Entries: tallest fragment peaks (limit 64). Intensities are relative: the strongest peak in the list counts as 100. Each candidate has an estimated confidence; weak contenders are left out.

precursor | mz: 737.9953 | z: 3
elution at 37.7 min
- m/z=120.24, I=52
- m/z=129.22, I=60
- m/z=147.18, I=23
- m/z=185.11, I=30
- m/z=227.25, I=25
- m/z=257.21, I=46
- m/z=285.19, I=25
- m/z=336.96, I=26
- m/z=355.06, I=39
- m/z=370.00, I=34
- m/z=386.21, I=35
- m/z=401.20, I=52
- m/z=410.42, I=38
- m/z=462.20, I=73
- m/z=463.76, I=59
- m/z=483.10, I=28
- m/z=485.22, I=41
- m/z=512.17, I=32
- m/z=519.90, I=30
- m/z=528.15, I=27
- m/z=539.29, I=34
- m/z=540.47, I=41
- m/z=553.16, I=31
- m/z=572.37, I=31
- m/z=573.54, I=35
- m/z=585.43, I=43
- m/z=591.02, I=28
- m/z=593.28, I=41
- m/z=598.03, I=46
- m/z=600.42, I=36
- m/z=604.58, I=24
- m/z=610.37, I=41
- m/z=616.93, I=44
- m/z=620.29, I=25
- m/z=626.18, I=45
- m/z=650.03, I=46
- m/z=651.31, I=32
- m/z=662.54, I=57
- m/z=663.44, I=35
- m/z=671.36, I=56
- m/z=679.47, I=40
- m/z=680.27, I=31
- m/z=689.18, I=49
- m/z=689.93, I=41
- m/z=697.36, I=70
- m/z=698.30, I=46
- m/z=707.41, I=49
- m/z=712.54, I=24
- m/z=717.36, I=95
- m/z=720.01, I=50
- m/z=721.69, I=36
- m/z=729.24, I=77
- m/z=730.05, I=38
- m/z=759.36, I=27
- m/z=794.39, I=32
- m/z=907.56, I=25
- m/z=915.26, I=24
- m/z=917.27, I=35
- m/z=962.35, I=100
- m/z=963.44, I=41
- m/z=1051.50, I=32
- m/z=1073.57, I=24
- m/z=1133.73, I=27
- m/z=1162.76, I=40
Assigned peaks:
- 401.20: y4
- 600.42: y6 +AQ
- 671.36: y7 +A
- 962.35: y10 +GFS
- 539.29: b4
- 610.37: b5 +A
- 697.36: b6 +S
- 794.39: b7 +P
- 462.20: b8(2+) +E
- 1051.50: b9 +Q
- 626.18: b11(2+) +QA
- 120.24: immonium F
- 963.44: y10 iso1
Candidate: (carb)-HQTEASPEQQAGFSAAQTSGH
P(correct): 85%
Modifications: carbamylation on the N-terminus | Chemical formula: C90H134N30O36 | Calculated mass: 2210.9577 Da | Precursor error: +2.9 ppm | Share of listed intensity explained: 26% | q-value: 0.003 | Source protein: DUF1244 domain-containing protein (KEC54_15450, A0AAX3W9R0) | Organism: Methylorubrum extorquens | Residues the ladder does not order: H1-E4, Q10-A11, G12-S14, A16-Q17, T18-H21

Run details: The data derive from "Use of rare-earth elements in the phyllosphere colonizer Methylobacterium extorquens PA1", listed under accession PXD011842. Biological source: Methylorubrum extorquens PA1. The digesting enzyme was trypsin. Instrument: Orbitrap Fusion, HCD. Fragments were measured at unit resolution, so match them within 0.5 m/z.